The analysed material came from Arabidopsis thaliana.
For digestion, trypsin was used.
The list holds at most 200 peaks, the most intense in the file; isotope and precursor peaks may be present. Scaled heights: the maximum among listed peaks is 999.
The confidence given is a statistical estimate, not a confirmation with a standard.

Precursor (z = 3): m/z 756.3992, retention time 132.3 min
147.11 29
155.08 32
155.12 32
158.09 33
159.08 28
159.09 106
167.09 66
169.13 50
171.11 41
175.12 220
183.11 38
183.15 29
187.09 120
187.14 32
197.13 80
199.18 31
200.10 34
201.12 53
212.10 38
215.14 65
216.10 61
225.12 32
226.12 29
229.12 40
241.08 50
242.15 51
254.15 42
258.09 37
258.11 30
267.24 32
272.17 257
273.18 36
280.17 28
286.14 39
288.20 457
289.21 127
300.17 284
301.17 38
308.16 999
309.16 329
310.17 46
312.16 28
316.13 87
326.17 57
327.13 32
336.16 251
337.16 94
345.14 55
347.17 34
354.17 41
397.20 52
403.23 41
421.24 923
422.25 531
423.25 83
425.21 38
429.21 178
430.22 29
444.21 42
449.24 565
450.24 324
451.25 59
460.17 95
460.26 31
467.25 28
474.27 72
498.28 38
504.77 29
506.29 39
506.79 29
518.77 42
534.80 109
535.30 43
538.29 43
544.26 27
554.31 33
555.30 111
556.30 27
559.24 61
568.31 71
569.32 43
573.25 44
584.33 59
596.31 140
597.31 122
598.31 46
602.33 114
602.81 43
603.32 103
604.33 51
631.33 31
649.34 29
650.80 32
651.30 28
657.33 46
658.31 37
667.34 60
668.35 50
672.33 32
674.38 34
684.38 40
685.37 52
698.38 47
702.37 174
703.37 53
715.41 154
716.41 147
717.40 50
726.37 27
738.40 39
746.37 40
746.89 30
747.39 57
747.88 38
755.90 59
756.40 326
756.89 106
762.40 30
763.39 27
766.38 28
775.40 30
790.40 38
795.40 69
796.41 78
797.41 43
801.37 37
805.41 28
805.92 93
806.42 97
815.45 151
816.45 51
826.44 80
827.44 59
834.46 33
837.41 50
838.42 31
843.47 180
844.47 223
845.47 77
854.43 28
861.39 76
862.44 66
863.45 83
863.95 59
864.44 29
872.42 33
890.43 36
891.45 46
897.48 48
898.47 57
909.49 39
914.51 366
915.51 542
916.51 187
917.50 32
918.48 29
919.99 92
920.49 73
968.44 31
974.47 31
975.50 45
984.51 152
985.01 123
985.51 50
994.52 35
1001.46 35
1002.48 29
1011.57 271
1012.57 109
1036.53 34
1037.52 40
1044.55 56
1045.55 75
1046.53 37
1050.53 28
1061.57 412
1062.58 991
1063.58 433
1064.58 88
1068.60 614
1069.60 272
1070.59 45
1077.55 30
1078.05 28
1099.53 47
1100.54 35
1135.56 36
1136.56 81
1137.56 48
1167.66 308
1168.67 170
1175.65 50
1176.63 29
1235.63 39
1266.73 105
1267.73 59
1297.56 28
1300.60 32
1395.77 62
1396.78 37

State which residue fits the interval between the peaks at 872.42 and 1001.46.
Difference 129.04, in line with glutamate (E) (residue mass 129.04).

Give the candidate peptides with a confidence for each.
IWEIDSQEVVGPVLFGHSVR
Conf.: 99%
Not ruled out: none found

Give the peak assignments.
175.12 y(1) | 498.28 y(4) | 555.30 y(5) | 702.37 y(6) | 815.45 y(7) | 1011.57 y(9) | 506.29 y(9)²⁺ | 1068.60 y(10) | 534.80 y(10)²⁺ | 1167.66 y(11) | 584.33 y(11)²⁺ | 1266.73 y(12) | 1395.77 y(13) | 698.38 y(13)²⁺ | 863.45 y(16)²⁺ | 919.99 y(17)²⁺ | 984.51 y(18)²⁺ | 1077.55 y(19)²⁺ | 300.17 b(2) | 429.21 b(3) | 657.33 b(5) | 872.42 b(7) | 1001.46 b(8) | 158.09 y(1)-NH3 | 975.50 y(18)-H2O²⁺ | 272.17 a(2) | 756.40 parent³⁺ | 254.15 VGP internal | 327.13 SQE-H2O internal | 345.14 SQE internal | 444.21 IDSQ internal | 460.17 DSQE internal | 159.09 Imm-W | 273.18 a(2) M+1 | 301.17 b(2) M+1 | 430.22 b(3) M+1 | 506.79 y(9)²⁺ M+1 | 535.30 y(10)²⁺ M+1 | 556.30 y(5) M+1 | 703.37 y(6) M+1 | 816.45 y(7) M+1 | 863.95 y(16)²⁺ M+1 | 920.49 y(17)²⁺ M+1 | 985.01 y(18)²⁺ M+1 | 1012.57 y(9) M+1 | 1069.60 y(10) M+1 | 1078.05 y(19)²⁺ M+1 | 1168.67 y(11) M+1 | 1267.73 y(12) M+1 | 1396.78 y(13) M+1

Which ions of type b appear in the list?
b2, b3, b5, b7 and b8.

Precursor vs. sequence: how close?
We calculate m/z 756.3988, so the error is +0.5 ppm.

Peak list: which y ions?
y1, y4, y5, y6, y7, y9, y10, y11, y12, y13, y16, y17, y18 and y19.